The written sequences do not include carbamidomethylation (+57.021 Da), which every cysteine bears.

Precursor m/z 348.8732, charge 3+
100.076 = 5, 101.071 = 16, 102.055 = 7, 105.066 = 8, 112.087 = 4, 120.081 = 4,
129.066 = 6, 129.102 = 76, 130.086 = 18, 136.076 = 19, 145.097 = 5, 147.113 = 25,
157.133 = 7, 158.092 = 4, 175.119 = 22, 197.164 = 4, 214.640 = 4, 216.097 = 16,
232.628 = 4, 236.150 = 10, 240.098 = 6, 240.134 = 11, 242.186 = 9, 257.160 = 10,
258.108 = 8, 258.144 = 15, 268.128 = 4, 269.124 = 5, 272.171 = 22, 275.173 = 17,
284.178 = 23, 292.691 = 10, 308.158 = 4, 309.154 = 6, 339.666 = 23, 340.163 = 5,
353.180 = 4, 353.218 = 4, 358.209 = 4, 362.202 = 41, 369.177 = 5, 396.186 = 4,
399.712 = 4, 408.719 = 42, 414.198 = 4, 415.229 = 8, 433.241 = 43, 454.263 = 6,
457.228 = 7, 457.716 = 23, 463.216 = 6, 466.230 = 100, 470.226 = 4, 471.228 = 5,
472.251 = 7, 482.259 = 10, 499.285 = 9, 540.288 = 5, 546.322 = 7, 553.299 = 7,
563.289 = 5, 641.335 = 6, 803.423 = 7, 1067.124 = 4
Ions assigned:
101.071,Q immonium
102.055,E immonium
129.102,y1-H2O
130.086,y1-NH3
147.113,y1
242.186,b2
257.160,y2-H2O
258.144,y2-NH3
275.173,y2
353.218,b3-H2O
362.202,y3
415.229,y4-H2O
433.241,y4
482.259,b4-NH3
499.285,b4
546.322,y5
803.423,y7
Sequence: LKEQLASQK
Certainty: firm, 99%
PTMs: none | Formula: C45H81N13O15 | Monoisotopic mass: 1043.5975 Da | Mass error: +0.2 ppm | Matched intensity: 39% | Backbone bonds with an ion: 6 of 8 | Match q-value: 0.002 | Precursor neutral mass: 1043.598 Da

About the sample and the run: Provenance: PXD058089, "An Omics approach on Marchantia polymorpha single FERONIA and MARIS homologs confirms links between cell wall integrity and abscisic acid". This one is from Marchantia polymorpha. Experimental condition: run type: fraction series; material: thallus with rhizoids; pooled conditions: Tak-1, Tak-2, Mpfer-1, Mpmri-1; extract: strong cation exchange fractionation; fraction: SCX fraction 8. The digest was prepared with trypsin. Instrument: Q Exactive Plus (fragmentation by HCD).